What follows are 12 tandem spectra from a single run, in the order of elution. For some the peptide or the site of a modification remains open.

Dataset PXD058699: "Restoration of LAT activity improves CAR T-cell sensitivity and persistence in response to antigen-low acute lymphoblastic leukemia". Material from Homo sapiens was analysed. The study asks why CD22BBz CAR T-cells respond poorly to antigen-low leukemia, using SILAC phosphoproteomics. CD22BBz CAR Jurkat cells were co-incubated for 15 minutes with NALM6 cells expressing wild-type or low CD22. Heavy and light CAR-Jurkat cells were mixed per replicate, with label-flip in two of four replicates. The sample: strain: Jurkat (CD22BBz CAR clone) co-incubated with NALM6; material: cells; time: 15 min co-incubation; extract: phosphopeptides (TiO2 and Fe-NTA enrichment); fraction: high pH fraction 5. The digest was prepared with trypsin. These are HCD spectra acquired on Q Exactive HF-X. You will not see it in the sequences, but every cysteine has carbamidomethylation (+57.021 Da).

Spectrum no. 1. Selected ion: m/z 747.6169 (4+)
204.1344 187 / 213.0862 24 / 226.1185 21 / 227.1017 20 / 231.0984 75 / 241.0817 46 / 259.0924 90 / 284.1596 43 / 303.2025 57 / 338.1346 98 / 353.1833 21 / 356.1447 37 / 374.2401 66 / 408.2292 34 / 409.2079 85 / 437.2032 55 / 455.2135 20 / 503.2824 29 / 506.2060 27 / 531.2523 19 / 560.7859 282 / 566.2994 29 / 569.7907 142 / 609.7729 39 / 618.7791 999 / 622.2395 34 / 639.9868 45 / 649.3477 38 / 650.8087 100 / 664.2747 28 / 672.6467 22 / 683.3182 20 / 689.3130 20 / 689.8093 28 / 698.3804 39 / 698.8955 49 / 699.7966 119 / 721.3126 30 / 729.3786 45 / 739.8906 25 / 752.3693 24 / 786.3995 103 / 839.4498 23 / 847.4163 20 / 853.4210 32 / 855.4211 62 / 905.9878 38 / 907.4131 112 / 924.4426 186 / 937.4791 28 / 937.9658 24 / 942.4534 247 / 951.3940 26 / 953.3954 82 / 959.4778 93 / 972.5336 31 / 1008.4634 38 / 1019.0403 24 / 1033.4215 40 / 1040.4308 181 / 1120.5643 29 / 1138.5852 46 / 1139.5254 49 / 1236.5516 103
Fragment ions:
| m/z | ion |
|---|---|
| 408.2292 | y_4-H3PO4 |
| 506.2060 | y_4 |
| 566.2994 | y_6-H3PO4 |
| 664.2747 | y_6 |
| 672.6467 | y_18³⁺ |
| 752.3693 | y_8-H3PO4 |
| 853.4210 | y_9-H3PO4 |
| 905.9878 | b_17²⁺ |
| 951.3940 | y_9 |
| 959.4778 | y_18-H3PO4²⁺ |
| 972.5336 | b_10 |
| 1008.4634 | y_18²⁺ |
| 1019.0403 | b_19²⁺ |
Candidates:
1. AEK[+4.0251]PPLSASSPQQR[+6.0201]PPEPETGESAGTS[+79.9663]R[+6.0201] (0.40)
2. AEK[+4.0251]PPLSASSPQQR[+6.0201]PPEPETGESAGT[+79.9663]SR[+6.0201] (0.20)

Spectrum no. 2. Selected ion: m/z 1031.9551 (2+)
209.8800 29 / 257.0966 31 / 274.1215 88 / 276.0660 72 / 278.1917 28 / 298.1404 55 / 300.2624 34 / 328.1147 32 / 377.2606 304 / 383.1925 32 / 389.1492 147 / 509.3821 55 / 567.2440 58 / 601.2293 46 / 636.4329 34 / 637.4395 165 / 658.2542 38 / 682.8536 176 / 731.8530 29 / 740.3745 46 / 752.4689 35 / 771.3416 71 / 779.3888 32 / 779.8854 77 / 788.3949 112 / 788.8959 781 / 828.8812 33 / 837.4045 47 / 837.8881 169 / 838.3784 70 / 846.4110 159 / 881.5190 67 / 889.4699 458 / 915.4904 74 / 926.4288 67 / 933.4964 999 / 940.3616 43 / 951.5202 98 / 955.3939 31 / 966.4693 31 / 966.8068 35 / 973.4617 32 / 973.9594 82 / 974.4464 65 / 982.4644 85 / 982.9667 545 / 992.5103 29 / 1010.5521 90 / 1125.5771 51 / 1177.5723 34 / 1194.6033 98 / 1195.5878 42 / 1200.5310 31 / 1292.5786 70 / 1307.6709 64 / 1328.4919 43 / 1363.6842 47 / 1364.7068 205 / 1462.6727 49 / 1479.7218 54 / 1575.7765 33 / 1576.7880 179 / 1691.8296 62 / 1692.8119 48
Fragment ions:
| m/z | ion |
|---|---|
| 274.1215 | b_2 |
| 276.0660 | int. CD |
| 328.1147 | int. DPD |
| 377.2606 | y_3 |
| 383.1925 | int. PDGL |
| 389.1492 | b_3 |
| 509.3821 | y_4 |
| 601.2293 | b_5 |
| 637.4395 | y_5 |
| 658.2542 | b_6 |
| 682.8536 | y_12-H3PO4²⁺ |
| 731.8530 | y_12²⁺ |
| 740.3745 | y_13-H3PO4²⁺ |
| 752.4689 | y_6 |
| 771.3416 | b_7 |
| 788.8959 | y_14-H3PO4²⁺ |
| 828.8812 | y_14-H2O²⁺ |
| 837.8881 | y_14²⁺ |
| 846.4110 | y_15-H3PO4²⁺ |
| 881.5190 | y_7 |
| 926.4288 | y_16-H3PO4²⁺ |
| 955.3939 | b_9-H3PO4 |
| 982.9667 | precursor-H3PO4²⁺ |
| 1010.5521 | y_8 |
| 1125.5771 | y_9 |
| 1194.6033 | y_10-H3PO4 |
| 1292.5786 | y_10 |
| 1307.6709 | y_11-H3PO4 |
| 1328.4919 | b_12-H3PO4 |
| 1364.7068 | y_12-H3PO4 |
| 1462.6727 | y_12 |
| 1479.7218 | y_13-H3PO4 |
| 1576.7880 | y_14-H3PO4 |
| 1691.8296 | y_15-H3PO4 |
Candidates:
1. LCDPDGLS[+79.9663]DEEDQK[+4.0251]PVR[+6.0201] (0.99)
Protein match: Protein cramped-like (CRAMP1, Q96RY5); Order taken from the database: L1-C2, P4-D5, P15-R17

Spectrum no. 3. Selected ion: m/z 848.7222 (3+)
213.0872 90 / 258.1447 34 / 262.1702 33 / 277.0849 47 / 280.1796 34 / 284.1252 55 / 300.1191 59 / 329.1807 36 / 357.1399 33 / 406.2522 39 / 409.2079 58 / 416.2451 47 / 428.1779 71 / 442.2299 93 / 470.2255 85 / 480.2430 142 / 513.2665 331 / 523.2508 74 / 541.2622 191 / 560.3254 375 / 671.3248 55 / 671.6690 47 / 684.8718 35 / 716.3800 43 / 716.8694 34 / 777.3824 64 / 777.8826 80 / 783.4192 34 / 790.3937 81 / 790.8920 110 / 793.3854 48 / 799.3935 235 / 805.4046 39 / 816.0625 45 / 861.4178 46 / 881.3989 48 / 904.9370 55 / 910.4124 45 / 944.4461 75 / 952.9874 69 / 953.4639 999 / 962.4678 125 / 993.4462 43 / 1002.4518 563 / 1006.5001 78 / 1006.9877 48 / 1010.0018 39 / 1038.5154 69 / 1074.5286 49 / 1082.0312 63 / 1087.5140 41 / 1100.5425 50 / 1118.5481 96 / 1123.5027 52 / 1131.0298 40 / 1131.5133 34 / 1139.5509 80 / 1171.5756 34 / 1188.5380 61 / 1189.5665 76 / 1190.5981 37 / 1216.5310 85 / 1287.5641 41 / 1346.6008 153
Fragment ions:
| m/z | ion |
|---|---|
| 213.0872 | int. PD |
| 258.1447 | int. SGL |
| 284.1252 | b_3 |
| 300.1191 | int. PDS |
| 357.1399 | int. PDSG |
| 406.2522 | y_4 |
| 428.1779 | b_5 |
| 470.2255 | int. PDSGL |
| 513.2665 | a_6 |
| 523.2508 | b_6-H2O |
| 541.2622 | b_6 |
| 560.3254 | y_6 |
| 783.4192 | y_9-H3PO4 |
| 816.0625 | precursor-H3PO4³⁺ |
| 861.4178 | y_19-H3PO4²⁺ |
| 881.3989 | y_9 |
| 904.9370 | y_20-H3PO4²⁺ |
| 910.4124 | y_19²⁺ |
| 953.4639 | y_21-H3PO4²⁺ |
| 993.4462 | y_21-H2O²⁺ |
| 1002.4518 | y_21²⁺ |
| 1010.0018 | y_22-H3PO4²⁺ |
| 1038.5154 | y_23-H3PO4²⁺ |
| 1082.0312 | y_24-H3PO4²⁺ |
| 1087.5140 | y_23²⁺ |
| 1131.0298 | y_24²⁺ |
| 1139.5509 | y_25-H3PO4²⁺ |
| 1188.5380 | y_25²⁺ |
Candidates:
1. APDSGLPSGGGGR[+6.0201]PGCAYPGS[+79.9663]PGPGAR[+6.0201] (0.90)
Protein match: F-box only protein 46 (FBXO46, Q6PJ61); Order taken from the database: A1-P2, P7-S8, G9-Y18, P19-S21, P22-G23, P24-R27

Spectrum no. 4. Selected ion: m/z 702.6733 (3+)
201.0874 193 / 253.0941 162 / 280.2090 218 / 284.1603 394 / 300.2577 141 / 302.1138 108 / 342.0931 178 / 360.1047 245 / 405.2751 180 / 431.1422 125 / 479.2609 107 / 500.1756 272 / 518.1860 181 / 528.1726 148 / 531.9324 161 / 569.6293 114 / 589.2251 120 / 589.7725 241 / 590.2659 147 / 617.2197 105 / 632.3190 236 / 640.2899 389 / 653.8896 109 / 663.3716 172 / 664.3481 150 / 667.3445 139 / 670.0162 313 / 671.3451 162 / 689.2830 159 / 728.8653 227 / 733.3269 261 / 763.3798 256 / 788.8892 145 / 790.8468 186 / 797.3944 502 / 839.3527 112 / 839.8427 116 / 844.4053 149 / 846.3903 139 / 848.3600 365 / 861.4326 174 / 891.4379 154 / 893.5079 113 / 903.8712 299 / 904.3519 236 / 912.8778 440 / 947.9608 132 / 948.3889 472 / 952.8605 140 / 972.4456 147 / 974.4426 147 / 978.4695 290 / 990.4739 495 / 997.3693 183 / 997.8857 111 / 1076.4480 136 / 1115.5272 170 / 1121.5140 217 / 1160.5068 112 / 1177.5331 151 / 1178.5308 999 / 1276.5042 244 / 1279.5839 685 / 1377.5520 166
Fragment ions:
| m/z | ion |
|---|---|
| 280.2090 | y_2 |
| 284.1603 | b_3-H2O |
| 479.2609 | int. IHDI |
| 667.3445 | b_6 |
| 670.0162 | precursor-H3PO4³⁺ |
| 671.3451 | y_12-H3PO4²⁺ |
| 728.8653 | y_13-H3PO4²⁺ |
| 763.3798 | y_7-H3PO4 |
| 797.3944 | y_14-H3PO4²⁺ |
| 846.3903 | y_14²⁺ |
| 891.4379 | y_8-H3PO4 |
| 893.5079 | b_8 |
| 978.4695 | y_9-H3PO4 |
| 1076.4480 | y_9 |
| 1115.5272 | y_10-H3PO4 |
Candidates:
1. ISTIHDILHSQGNNS[+79.9663]EVR[+6.0201] (0.90)
Protein match: Centrosomal protein POC5 (POC5, Q8NA72); Order taken from the database: I1-I4, H5-D6, S10-E16, V17-R18

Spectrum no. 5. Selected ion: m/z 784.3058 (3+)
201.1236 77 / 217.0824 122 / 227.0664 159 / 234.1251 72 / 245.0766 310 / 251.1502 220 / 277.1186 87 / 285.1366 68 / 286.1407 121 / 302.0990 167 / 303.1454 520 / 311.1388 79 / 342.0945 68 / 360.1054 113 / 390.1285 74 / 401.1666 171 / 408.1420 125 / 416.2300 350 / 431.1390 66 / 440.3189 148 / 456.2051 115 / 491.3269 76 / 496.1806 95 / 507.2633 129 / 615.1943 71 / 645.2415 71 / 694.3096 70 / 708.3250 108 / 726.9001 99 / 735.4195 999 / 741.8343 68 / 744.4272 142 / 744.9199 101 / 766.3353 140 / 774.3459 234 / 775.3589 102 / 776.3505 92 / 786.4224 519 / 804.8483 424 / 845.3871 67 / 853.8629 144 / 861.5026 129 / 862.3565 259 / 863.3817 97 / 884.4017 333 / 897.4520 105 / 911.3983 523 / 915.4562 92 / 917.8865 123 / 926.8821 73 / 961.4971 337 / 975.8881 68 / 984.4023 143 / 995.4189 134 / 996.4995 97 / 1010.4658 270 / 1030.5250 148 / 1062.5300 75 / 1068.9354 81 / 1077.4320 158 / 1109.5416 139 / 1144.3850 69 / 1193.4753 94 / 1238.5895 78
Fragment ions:
| m/z | ion |
|---|---|
| 285.1366 | y_2-H2O |
| 286.1407 | b_3 |
| 302.0990 | int. GED |
| 303.1454 | y_2 |
| 342.0945 | int. DED-H2O |
| 360.1054 | int. DED |
| 401.1666 | b_4 |
| 416.2300 | y_3 |
| 431.1390 | int. GEDE |
| 456.2051 | y_7²⁺ |
| 496.1806 | int. HNED |
| 645.2415 | b_6 |
| 741.8343 | y_12²⁺ |
| 774.3459 | y_6 |
| 776.3505 | y_13-H3PO4²⁺ |
| 804.8483 | y_14-H3PO4²⁺ |
| 862.3565 | y_15-H3PO4²⁺ |
| 911.3983 | y_7 |
| 926.8821 | y_16-H3PO4²⁺ |
| 975.8881 | y_16²⁺ |
| 984.4023 | y_17-H3PO4²⁺ |
| 1010.4658 | y_8 |
| 1077.4320 | y_19-H3PO4²⁺ |
| 1109.5416 | y_9 |
| 1144.3850 | b_11-H3PO4 |
| 1238.5895 | y_10 |
Candidates:
1. VGEDEDGS[+79.9663]DEEVVHNEDIHF (0.99)
Protein match: E3 SUMO-protein ligase RanBP2 (RANBP2, P49792); Order taken from the database: V1-E3, E5-D6, G7-S8, D9-E10, N15-D17, H19-F20

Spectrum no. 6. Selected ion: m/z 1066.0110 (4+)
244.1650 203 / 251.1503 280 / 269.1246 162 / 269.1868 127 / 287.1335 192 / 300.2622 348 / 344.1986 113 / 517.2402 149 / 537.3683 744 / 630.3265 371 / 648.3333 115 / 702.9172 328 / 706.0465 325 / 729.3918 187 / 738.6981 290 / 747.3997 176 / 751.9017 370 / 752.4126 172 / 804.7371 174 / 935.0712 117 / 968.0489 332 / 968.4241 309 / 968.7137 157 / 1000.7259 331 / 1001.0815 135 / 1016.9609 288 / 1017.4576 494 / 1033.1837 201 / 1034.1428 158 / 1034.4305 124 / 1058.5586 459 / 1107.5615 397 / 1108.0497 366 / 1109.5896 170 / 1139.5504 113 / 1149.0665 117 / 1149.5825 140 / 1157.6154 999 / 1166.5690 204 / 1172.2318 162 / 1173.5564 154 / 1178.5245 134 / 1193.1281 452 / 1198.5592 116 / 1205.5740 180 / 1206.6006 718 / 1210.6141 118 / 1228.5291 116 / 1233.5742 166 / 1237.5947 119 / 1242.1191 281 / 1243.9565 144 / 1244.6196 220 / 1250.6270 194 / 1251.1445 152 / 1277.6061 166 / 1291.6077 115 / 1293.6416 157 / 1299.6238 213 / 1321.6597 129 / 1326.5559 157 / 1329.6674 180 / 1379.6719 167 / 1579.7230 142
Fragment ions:
| m/z | ion |
|---|---|
| 269.1246 | b_3-H2O |
| 269.1868 | y_4²⁺ |
| 287.1335 | b_3 |
| 517.2402 | b_5-H2O |
| 537.3683 | y_4 |
| 630.3265 | b_6-H2O |
| 648.3333 | b_6 |
| 702.9172 | y_12-H3PO4²⁺ |
| 729.3918 | b_7-H2O |
| 738.6981 | y_19³⁺ |
| 747.3997 | b_7 |
| 751.9017 | y_12²⁺ |
| 804.7371 | y_21³⁺ |
| 1058.5586 | y_19-H3PO4²⁺ |
| 1107.5615 | y_19²⁺ |
| 1149.0665 | y_20-H2O²⁺ |
| 1157.6154 | y_21-H3PO4²⁺ |
| 1172.2318 | y_32³⁺ |
| 1193.1281 | y_22-H3PO4²⁺ |
| 1206.6006 | y_21²⁺ |
| 1242.1191 | y_22²⁺ |
| 1250.6270 | y_23-H3PO4²⁺ |
| 1299.6238 | y_23²⁺ |
| 1329.6674 | y_25-H3PO4²⁺ |
Candidates:
1. ASQFTIVLEDEGSQGTDAPTPGNAENEPPEK[+4.0251]ETLS[+79.9663]PPR[+6.0201]R[+6.0201] (0.75)
2. ASQFTIVLEDEGSQGTDAPTPGNAENEPPEK[+4.0251]ET[+79.9663]LSPPR[+6.0201]R[+6.0201] (0.10)
Protein match: TCF3 fusion partner (TFPT, P0C1Z6)

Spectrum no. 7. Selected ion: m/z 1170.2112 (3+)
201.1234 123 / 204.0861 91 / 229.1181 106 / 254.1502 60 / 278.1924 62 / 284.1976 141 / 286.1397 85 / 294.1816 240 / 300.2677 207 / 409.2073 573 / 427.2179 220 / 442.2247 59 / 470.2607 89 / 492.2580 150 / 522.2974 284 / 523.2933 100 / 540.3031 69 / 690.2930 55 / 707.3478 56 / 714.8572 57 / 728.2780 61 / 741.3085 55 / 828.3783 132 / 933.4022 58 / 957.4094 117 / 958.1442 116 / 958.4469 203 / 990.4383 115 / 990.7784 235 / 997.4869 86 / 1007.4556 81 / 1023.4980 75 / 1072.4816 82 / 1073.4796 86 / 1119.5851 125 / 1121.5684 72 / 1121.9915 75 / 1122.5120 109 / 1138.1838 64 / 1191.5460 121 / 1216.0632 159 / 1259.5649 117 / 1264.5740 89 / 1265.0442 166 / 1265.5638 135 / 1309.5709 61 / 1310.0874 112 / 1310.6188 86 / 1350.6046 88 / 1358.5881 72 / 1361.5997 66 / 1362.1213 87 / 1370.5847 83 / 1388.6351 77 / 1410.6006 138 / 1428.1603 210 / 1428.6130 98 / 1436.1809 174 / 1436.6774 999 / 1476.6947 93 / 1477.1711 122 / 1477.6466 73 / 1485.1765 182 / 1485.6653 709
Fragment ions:
| m/z | ion |
|---|---|
| 201.1234 | a_2 |
| 229.1181 | b_2 |
| 254.1502 | int. PGV |
| 286.1397 | int. TSP |
| 409.2073 | b_4-H2O |
| 427.2179 | b_4 |
| 492.2580 | y_4 |
| 522.2974 | b_5-H2O |
| 540.3031 | b_5 |
| 958.4469 | y_16²⁺ |
| 1264.5740 | y_22²⁺ |
| 1358.5881 | y_24²⁺ |
| 1436.1809 | y_27-H3PO4²⁺ |
| 1485.1765 | y_27²⁺ |
Candidates:
1. DLPTIPGVTSPSSDEPPMEASQSHLR[+6.0201]NS[+79.9663]PEDK[+4.0251] (0.45)
2. DLPTIPGVTSPSSDEPPMEASQS[+79.9663]HLR[+6.0201]NSPEDK[+4.0251] (0.10)

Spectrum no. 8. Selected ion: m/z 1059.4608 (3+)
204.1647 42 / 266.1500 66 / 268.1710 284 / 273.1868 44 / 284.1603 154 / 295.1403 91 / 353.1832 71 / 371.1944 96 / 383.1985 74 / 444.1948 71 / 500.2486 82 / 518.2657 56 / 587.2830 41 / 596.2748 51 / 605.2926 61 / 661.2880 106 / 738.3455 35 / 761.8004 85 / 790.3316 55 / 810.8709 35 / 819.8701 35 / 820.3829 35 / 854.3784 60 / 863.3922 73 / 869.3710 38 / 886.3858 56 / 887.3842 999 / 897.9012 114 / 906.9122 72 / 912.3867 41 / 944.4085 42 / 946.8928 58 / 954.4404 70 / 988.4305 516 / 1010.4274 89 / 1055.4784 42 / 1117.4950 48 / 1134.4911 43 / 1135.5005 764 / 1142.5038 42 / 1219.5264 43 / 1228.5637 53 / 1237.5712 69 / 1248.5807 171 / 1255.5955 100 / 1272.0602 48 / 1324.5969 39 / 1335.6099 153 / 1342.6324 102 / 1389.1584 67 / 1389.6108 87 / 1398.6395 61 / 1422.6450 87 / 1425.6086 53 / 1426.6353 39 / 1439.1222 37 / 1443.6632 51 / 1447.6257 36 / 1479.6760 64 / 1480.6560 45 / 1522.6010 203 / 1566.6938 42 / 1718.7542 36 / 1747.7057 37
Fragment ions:
| m/z | ion |
|---|---|
| 266.1500 | b_3-H2O |
| 268.1710 | y_2 |
| 284.1603 | b_3 |
| 353.1832 | b_4-H2O |
| 371.1944 | b_4 |
| 383.1985 | y_3 |
| 444.1948 | y_7²⁺ |
| 500.2486 | b_5-H2O |
| 518.2657 | b_5 |
| 587.2830 | b_6-H2O |
| 605.2926 | b_6 |
| 661.2880 | y_5 |
| 790.3316 | y_6 |
| 869.3710 | y_7-H2O |
| 887.3842 | y_7 |
| 912.3867 | b_18-H2O²⁺ |
| 988.4305 | y_8 |
| 1055.4784 | b_10 |
| 1117.4950 | y_9-H2O |
| 1135.5005 | y_9 |
| 1142.5038 | b_11 |
| 1248.5807 | y_10 |
| 1255.5955 | b_12 |
| 1335.6099 | y_11 |
| 1342.6324 | b_13 |
| 1422.6450 | y_12 |
| 1443.6632 | b_14 |
| 1479.6760 | y_13 |
| 1566.6938 | y_14 |
Candidates:
1. SPVSFSPTDHSLSTS[+79.9663]SGSSIFTPEYDDSR[+6.0201] (0.65)
2. SPVSFSPTDHSLSTSS[+79.9663]GSSIFTPEYDDSR[+6.0201] (0.15)
3. SPVSFSPTDHSLST[+79.9663]SSGSSIFTPEYDDSR[+6.0201] (0.10)
4. SPVSFSPTDHSLS[+79.9663]TSSGSSIFTPEYDDSR[+6.0201] (0.05)
Protein match: Mitogen-activated protein kinase kinase kinase 2 (MAP3K2, Q9Y2U5)

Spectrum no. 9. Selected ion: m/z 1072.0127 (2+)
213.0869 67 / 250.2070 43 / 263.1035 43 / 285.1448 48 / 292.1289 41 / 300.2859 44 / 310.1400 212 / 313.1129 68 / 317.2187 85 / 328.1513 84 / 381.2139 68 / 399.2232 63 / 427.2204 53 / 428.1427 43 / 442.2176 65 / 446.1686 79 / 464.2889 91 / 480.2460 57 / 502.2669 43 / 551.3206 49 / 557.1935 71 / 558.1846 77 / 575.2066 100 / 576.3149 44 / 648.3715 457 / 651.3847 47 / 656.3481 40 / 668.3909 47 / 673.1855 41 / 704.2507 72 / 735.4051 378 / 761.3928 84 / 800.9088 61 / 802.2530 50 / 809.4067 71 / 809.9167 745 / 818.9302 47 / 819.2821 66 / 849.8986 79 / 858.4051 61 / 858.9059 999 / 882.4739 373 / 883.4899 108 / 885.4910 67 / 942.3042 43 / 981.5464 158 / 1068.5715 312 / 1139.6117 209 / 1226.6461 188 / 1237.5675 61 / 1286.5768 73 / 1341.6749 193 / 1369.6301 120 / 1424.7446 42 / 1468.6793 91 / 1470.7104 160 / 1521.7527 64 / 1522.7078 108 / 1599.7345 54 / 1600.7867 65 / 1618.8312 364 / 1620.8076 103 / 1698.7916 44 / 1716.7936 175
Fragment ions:
| m/z | ion |
|---|---|
| 213.0869 | b_2-H2O |
| 250.2070 | y_2 |
| 310.1400 | b_3-H2O |
| 328.1513 | b_3 |
| 399.2232 | a_4 |
| 427.2204 | b_4 |
| 480.2460 | int. PPGLD |
| 761.3928 | y_14-H3PO4²⁺ |
| 809.9167 | y_15-H3PO4²⁺ |
| 849.8986 | y_15-H2O²⁺ |
| 858.9059 | y_15²⁺ |
| 1237.5675 | y_10 |
| 1522.7078 | y_13 |
| 1618.8312 | y_15-H3PO4 |
| 1698.7916 | y_15-H2O |
| 1716.7936 | y_15 |
Candidates:
1. ETPVPPGLDFNLTES[+79.9663]DTVK[+4.0251] (0.45)
2. ETPVPPGLDFNLT[+79.9663]ESDTVK[+4.0251] (0.20)
3. ETPVPPGLDFNLTESDT[+79.9663]VK[+4.0251] (0.20)
Protein match: Caskin-2 (CASKIN2, Q8WXE0)

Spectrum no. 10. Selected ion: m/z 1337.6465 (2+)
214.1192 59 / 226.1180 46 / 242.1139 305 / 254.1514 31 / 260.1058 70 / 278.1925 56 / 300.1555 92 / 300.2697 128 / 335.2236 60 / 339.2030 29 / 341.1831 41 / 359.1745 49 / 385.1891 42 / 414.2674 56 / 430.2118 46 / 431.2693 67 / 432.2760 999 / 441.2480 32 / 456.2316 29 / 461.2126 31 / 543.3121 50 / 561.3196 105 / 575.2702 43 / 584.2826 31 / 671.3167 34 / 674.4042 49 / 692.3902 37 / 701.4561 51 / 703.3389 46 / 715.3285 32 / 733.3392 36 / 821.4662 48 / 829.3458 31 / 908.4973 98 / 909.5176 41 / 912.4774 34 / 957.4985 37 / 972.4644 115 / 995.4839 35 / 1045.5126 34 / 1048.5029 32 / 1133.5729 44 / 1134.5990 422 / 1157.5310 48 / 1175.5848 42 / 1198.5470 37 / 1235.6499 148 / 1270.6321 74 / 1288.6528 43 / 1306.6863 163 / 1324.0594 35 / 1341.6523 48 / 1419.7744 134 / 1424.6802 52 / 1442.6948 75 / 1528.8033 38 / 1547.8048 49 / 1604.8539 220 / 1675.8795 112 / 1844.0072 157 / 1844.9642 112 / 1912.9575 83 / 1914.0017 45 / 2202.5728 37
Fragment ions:
| m/z | ion |
|---|---|
| 260.1058 | b_3 |
| 335.2236 | y_3 |
| 359.1745 | b_4 |
| 414.2674 | y_4-H2O |
| 430.2118 | b_5 |
| 432.2760 | y_4 |
| 543.3121 | y_5-H2O |
| 561.3196 | y_5 |
| 674.4042 | y_6 |
| 733.3392 | b_8-H3PO4 |
| 821.4662 | y_7 |
| 908.4973 | y_8 |
| 972.4644 | b_11-H3PO4 |
| 1134.5990 | y_10 |
| 1157.5310 | b_13-H3PO4 |
| 1235.6499 | y_11 |
| 1270.6321 | b_14-H3PO4 |
| 1288.6528 | precursor-H3PO4²⁺ |
| 1306.6863 | y_12 |
| 1341.6523 | b_15-H3PO4 |
| 1419.7744 | y_13 |
| 1442.6948 | b_16-H3PO4 |
| 1604.8539 | y_15 |
| 1675.8795 | y_16 |
Candidates:
1. GAMVASFS[+79.9663]PAAGQLATPESFIEPPSK[+4.0251] (0.90)
2. GAMVAS[+79.9663]FSPAAGQLATPESFIEPPSK[+4.0251] (0.05)
Protein match: mRNA-decapping enzyme 1A (DCP1A, Q9NPI6); Order taken from the database: G1-M3, S6-A10, G12-Q13, P17-E18, P24-K26

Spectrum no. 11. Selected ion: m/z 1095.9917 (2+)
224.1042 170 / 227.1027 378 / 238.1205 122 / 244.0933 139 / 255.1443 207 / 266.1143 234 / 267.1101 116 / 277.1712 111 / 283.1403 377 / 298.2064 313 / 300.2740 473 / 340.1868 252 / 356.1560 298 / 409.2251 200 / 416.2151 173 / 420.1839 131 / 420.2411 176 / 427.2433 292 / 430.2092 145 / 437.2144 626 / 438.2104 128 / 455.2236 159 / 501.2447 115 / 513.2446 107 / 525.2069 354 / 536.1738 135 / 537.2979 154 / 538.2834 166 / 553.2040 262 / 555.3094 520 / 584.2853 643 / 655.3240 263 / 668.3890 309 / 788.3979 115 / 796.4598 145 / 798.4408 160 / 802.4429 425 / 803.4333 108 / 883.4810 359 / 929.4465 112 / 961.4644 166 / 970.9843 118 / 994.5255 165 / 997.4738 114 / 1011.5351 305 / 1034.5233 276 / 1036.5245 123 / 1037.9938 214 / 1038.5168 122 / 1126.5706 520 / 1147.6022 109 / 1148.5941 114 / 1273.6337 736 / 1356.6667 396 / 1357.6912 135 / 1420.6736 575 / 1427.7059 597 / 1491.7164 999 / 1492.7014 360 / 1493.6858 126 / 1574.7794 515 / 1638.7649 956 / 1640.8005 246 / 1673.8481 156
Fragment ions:
| m/z | ion |
|---|---|
| 244.0933 | int. DQ |
| 298.2064 | y_2 |
| 356.1560 | b_4-H3PO4 |
| 427.2433 | y_3 |
| 455.2236 | b_5-H3PO4 |
| 525.2069 | a_5 |
| 536.1738 | b_5-NH3 |
| 537.2979 | y_4-H2O |
| 538.2834 | y_4-NH3 |
| 553.2040 | b_5 |
| 555.3094 | y_4 |
| 668.3890 | y_5 |
| 796.4598 | y_6 |
| 883.4810 | y_7 |
| 994.5255 | y_8-NH3 |
| 1011.5351 | y_8 |
| 1126.5706 | y_9 |
| 1273.6337 | y_10 |
| 1356.6667 | y_11-CH4SO |
| 1420.6736 | y_11 |
| 1427.7059 | y_12-CH4SO |
| 1491.7164 | y_12 |
| 1574.7794 | y_13-CH4SO |
| 1638.7649 | y_13 |
| 1673.8481 | y_14-CH4SO |
Candidates:
1. ATS[+79.9663]NVFAM[+15.9949]FDQSQIQEFK[+4.0251] (0.70)
2. AT[+79.9663]SNVFAM[+15.9949]FDQSQIQEFK[+4.0251] (0.30)

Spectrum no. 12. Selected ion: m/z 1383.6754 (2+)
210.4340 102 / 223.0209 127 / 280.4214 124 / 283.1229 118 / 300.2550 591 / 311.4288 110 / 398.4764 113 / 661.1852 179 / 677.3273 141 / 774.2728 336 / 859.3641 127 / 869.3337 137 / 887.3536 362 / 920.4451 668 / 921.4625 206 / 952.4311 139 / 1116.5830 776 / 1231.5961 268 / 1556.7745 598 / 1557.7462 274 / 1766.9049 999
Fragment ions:
| m/z | ion |
|---|---|
| 677.3273 | y_6-NH3 |
| 774.2728 | b_7 |
| 859.3641 | a_8 |
| 869.3337 | b_8-H2O |
| 887.3536 | b_8 |
| 920.4451 | y_8 |
| 1116.5830 | y_10 |
| 1231.5961 | y_11 |
| 1556.7745 | y_14 |
| 1766.9049 | y_16 |
Candidates:
1. LSADSGY[+79.9663]IIPLPDIDPVPEEEDLGK[+4.0251] (0.45)
2. LSADS[+79.9663]GYIIPLPDIDPVPEEEDLGK[+4.0251] (0.25)
3. LS[+79.9663]ADSGYIIPLPDIDPVPEEEDLGK[+4.0251] (0.20)
Protein match: Platelet-derived growth factor receptor alpha (PDGFRA, P16234)